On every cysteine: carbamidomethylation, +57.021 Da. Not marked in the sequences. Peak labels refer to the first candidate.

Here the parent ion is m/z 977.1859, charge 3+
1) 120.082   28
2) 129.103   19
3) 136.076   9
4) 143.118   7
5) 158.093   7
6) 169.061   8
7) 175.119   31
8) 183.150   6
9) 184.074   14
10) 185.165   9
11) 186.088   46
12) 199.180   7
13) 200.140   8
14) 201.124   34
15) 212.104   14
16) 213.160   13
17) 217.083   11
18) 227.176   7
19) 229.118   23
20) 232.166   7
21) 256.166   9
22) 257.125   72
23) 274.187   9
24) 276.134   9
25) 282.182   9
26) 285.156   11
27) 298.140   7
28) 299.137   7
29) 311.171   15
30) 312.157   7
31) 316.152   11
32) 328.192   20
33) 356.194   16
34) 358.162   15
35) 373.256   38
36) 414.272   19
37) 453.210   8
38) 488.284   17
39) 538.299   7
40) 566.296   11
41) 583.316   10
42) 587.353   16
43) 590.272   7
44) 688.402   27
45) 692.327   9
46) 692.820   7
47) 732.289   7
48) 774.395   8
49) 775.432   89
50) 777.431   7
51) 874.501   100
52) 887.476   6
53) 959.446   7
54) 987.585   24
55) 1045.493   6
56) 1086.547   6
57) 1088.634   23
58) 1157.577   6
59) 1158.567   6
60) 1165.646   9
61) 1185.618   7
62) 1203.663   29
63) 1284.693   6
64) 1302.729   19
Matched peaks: y1 +R (175.119) | y2 +V (274.187) | y3 +V (373.256) | y4 +D (488.284) | y5 +V (587.353) | y6 +T (688.402) | y7 +S (775.432) | y8 +V (874.501) | y9 +L (987.585) | y10 +T (1088.634) | y11 +D (1203.663) | y12 +V (1302.729) | b2 +AN (186.088) | b3 +A (257.125) | b4 +V (356.194) | b6 +NI (583.316) | b2-NH3 (169.061) | b5-NH3 (453.210) | b6-NH3 (566.296) | b13-H2O++ (692.327) | b13-NH3++ (692.820) | a2 (158.093) | internal IV-CO (185.165) | internal LI-CO (199.180) | internal SL (201.124) | internal IV (213.160) | internal DT (217.083) | internal LI (227.176) | internal ID (229.118) | internal NAV (285.156) | internal VDT-H2O (298.140) | internal VDT (316.152)
Interpretation: ANAVNIDNCDKVSLIVDTLVSTVDVVR (prob. 99%)
Modifications: only the fixed ones
Chemical formula: C124H213N35O44S
Calculated mass: 2928.5226 Da
Mass error: +4.5 ppm
Share of listed intensity explained: 70%
Species: Neurospora crassa

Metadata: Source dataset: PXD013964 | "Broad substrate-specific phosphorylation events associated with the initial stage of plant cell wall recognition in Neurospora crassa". This one is from Neurospora crassa. Sample conditions: strain: FGSC 2489; genotype: wild type; medium: Vogel's salts, pre-grown on 2% sucrose; treatment: cellobiose; dose: 0.5%; time: 2 minute. The digesting enzyme was trypsin. The peptides were measured on Q Exactive.